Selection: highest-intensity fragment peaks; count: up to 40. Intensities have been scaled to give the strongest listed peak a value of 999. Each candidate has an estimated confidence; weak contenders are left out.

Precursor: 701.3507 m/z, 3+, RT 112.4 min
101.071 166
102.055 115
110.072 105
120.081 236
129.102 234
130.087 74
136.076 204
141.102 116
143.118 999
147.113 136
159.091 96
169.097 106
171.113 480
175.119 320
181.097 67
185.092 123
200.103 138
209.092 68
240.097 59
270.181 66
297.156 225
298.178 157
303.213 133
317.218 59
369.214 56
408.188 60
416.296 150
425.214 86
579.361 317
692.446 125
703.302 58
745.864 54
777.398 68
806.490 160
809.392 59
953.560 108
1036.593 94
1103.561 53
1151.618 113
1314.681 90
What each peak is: 101.071: Imm-Q | 102.055: Imm-E | 120.081: Imm-F | 136.076: Imm-Y | 141.102: internal-PA-CO | 143.118: a2 | 169.097: internal-PA | 171.113: b2 | 175.119: y1 | 200.103: internal-AQ | 297.156: internal-PAQ | 303.213: y2 | 416.296: y3 | 425.214: internal-PAQQ | 579.361: y4 | 692.446: y5 | 703.302: internal-PAQQYD | 806.490: y6 | 809.392: y12-NH3++ | 953.560: y7 | 1036.593: y8-CH4SO | 1151.618: y9-CH4SO | 1314.681: y10-CH4SO
What it could be: {"AVEPAQQYDM(+15.99)FNIYIKR": "99%"}
PTMs: oxidation on M10 | Intensity explained: 75% | Bond coverage: 8 of 16 | From protein: Pre-mRNA-splicing factor SYF1 (XAB2, Q9HCS7) | Protein positions: 622-638 | Observed mass: 2101.030 Da | Order not fixed by the main ion series: A1-V2, E3-M10

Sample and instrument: Sample source (organism): Homo sapiens. Recorded for this sample: material: peripheral blood mononuclear cells; treatment: untreated control; extract: nuclear proteins; method: Q Exactive LC-MS/MS. The protease here was trypsin. MS2 fragmentation method: HCD.